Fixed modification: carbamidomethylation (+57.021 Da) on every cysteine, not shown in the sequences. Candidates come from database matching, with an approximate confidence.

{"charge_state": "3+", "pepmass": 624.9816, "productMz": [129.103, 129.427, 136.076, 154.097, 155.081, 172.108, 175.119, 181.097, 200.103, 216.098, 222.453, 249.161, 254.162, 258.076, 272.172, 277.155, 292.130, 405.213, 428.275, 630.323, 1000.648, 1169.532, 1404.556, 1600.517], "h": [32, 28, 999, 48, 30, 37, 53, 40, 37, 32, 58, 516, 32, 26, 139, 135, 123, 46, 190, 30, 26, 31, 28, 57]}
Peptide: IYQAAAEAGRPDSDRPR 90%
Modified residues: none
Molecular formula: C78H125N27O27
Theoretical neutral mass: 1871.9238 Da
Matched intensity: 83%
Bond coverage: 5 of 16
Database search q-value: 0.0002
Source protein: Luciferase-like domain-containing protein (SMACR_04110, A0A8S8ZDT1)
Protein's organism: Sordaria macrospora
Assignments: 136.076 -> immonium Y, 172.108 -> int. QA-CO, 175.119 -> y1, 200.103 -> int. QA, 249.161 -> a2, 254.162 -> y2-H2O, 272.172 -> y2, 277.155 -> b2, 292.130 -> int. YQ, 405.213 -> b3, 428.275 -> y3

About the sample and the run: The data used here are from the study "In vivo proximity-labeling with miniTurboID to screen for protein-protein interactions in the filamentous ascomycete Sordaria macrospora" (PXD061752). Origin (species): Sordaria macrospora. The sample: material: mycelium, biotin affinity-enriched proteins; medium: Biomalt maize medium. The proteins underwent trypsin digestion. Instrument used: Q Exactive HF. Note that fragments of known charge are reported as if singly charged.